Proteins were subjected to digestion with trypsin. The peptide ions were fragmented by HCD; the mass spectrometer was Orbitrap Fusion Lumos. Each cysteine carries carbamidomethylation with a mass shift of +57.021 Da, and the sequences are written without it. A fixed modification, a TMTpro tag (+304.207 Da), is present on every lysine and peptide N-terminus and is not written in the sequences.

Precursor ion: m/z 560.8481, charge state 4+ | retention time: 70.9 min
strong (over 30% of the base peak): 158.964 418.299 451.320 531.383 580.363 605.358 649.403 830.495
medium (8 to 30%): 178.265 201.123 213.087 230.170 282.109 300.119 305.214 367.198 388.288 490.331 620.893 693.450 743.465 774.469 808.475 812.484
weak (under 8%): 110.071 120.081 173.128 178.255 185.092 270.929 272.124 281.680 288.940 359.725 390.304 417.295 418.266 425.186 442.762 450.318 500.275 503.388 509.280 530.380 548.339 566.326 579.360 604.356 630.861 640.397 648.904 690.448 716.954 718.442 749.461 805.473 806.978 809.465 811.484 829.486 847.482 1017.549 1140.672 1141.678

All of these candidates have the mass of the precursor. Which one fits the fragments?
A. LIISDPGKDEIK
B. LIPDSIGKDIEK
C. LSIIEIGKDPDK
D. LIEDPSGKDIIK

Answer: B

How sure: 0.99
Peak identities:
| m/z | ion |
|---|---|
| 173.128 | int SI-28 |
| 185.092 | int PD-28 |
| 201.123 | int SI |
| 213.087 | int PD |
| 281.680 | y2-18^2+ |
| 282.109 | int PDS-18 |
| 300.119 | int PDS |
| 305.214 | intact tag |
| 390.304 | a1 |
| 418.299 | b1 |
| 451.320 | y1 |
| 490.331 | int GK |
| 503.388 | a2 |
| 531.383 | b2 |
| 548.339 | int KD |
| 580.363 | y2 |
| 605.358 | int GKD |
| 620.893 | y5^2+ |
| 640.397 | y6-18^2+ |
| 649.403 | y6^2+ |
| 690.448 | int SIGK |
| 693.450 | y3 |
| 716.954 | b8^2+ |
| 718.442 | int IGKD |
| 743.465 | b4 |
| 749.461 | y8^2+ |
| 774.469 | b9^2+ |
| 806.978 | y9^2+ |
| 808.475 | y4 |
| 812.484 | b5-18 |
| 830.495 | b5 |